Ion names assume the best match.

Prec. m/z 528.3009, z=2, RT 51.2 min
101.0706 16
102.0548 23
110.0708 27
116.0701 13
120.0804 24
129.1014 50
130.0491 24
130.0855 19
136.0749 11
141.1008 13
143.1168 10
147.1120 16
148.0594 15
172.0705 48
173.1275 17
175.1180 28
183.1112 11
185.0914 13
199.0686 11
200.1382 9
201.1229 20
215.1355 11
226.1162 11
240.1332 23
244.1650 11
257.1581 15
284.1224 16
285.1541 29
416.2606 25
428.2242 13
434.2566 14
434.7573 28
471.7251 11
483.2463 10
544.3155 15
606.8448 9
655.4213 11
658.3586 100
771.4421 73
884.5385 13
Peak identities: 101.0706 [Q immonium], 172.0705 [b2], 175.1180 [y1], 257.1581 [a3], 285.1541 [b3], 416.2606 [y4], 434.2566 [y8-17(2+)], 544.3155 [y5], 658.3586 [y6], 771.4421 [y7]
Interpretation: GNILNQGLAR
Confidence: firm, 99%
Also possible: none
Formula: C44H78N16O14
Error: -1.0 ppm
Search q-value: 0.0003
From protein: Uncharacterized protein (GXM18_12435, A0ABX6J815)
Residues: 58-67
Measured neutral mass: 1054.587 Da
Stretches of unproven order: G1-N2, G7-A9

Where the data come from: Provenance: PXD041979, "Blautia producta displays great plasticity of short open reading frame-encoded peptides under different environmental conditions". Sample source (organism): Blautia producta ATCC 27340 = DSM 2950. These conditions combined YCFA or BHI medium, different pH values and supplements (yeast extract, short-chain fatty acids or LPS). Full proteomes and low-molecular-weight fractions (after acidic or basic depletion of large proteins) were analysed by bottom-up proteomics, and two conditions were also analysed by top-down proteomics. Recorded for this sample: strain: DSM 2950; genome: CP039126; material: cells; time: exponential phase; medium: YCFA; extract: low-molecular-weight fraction, basic depletion (ACN/TEAB). The digest was prepared with trypsin. The fragmentation method was HCD.